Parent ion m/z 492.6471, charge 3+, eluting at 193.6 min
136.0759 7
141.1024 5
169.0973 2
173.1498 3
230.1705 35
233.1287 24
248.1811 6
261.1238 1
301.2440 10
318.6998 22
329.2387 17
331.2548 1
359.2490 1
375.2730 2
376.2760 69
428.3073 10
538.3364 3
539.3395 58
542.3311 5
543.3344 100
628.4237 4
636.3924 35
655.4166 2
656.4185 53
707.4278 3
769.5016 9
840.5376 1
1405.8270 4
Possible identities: {"(tmt)-VVDLLAPYK(tmt)": "99%"}
Modifications: a TMT 6/10/11-plex tag on the N-terminus and a TMT 6/10/11-plex tag on K9
Formula: C65[13C]8H120N12[15N]2O17
Theoretical neutral mass: 1474.9165 Da
Precursor mass error: +2.0 ppm
Share of listed intensity explained: 94%
Backbone bonds with an ion: 8 of 8
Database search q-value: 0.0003
Observed mass: 1474.919 Da
Residues whose order the peaks leave open: none
Peaks accounted for:
m/z 136.0759: immonium Y
m/z 141.1024: internal AP-CO
m/z 169.0973: internal AP
m/z 230.1705: whole tag
m/z 233.1287: internal PY-CO
m/z 261.1238: internal PY
m/z 301.2440: a1+
m/z 318.6998: y3++
m/z 329.2387: b1+
m/z 359.2490: y1-NH3+
m/z 376.2760: y1+
m/z 428.3073: b2+
m/z 539.3395: y2+
m/z 543.3344: b3+
m/z 628.4237: a4+
m/z 636.3924: y3+
m/z 656.4185: b4+
m/z 707.4278: y4+
m/z 769.5016: b5+
m/z 840.5376: b6+

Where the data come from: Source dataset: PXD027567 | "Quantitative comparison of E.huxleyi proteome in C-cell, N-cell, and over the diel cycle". The biological material was derived from Emiliania huxleyi. Protease used: trypsin. Instrument used: Q Exactive HF. Fragmentation used: HCD.